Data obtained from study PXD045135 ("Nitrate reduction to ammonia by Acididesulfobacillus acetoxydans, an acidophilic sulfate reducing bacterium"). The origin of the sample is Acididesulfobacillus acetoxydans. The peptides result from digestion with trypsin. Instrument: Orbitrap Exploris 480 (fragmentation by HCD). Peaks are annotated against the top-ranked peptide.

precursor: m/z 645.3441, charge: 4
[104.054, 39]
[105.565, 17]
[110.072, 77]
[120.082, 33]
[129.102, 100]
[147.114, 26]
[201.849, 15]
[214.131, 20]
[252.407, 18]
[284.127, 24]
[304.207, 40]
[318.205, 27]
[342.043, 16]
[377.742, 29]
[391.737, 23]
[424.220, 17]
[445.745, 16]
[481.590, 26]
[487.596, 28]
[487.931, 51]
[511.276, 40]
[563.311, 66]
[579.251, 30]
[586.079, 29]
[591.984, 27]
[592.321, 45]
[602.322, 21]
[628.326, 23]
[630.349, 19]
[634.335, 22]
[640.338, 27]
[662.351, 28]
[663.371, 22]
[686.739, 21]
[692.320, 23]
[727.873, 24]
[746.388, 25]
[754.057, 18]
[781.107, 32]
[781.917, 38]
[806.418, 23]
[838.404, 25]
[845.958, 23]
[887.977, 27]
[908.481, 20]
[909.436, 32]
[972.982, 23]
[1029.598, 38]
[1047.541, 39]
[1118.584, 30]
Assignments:
- y1, 147.11
- y5, 579.25
- y9, 1047.54
- y10, 1118.58
- y11^2+, 628.33
- b2, 214.13
- b6^2+, 318.21
- b7^2+, 391.74
- b10^2+, 563.31
- b12^2+, 662.35
- b13^3+, 487.60
- b14^3+, 511.28
- b16^3+, 591.98
- y1-18, 129.10
- M immonium, 104.05
- H immonium, 110.07
- F immonium, 120.08
- b16^3+ isotope, 592.32
Call: GRPKPVFDLDPTHALELIADMDK [firm]
Mods: none | Chemical formula: C115H184N30O35S | Theoretical neutral mass: 2577.3261 Da | Bond coverage: 10 of 22 | Species: Acididesulfobacillus acetoxydans | Neutral mass: 2577.347 Da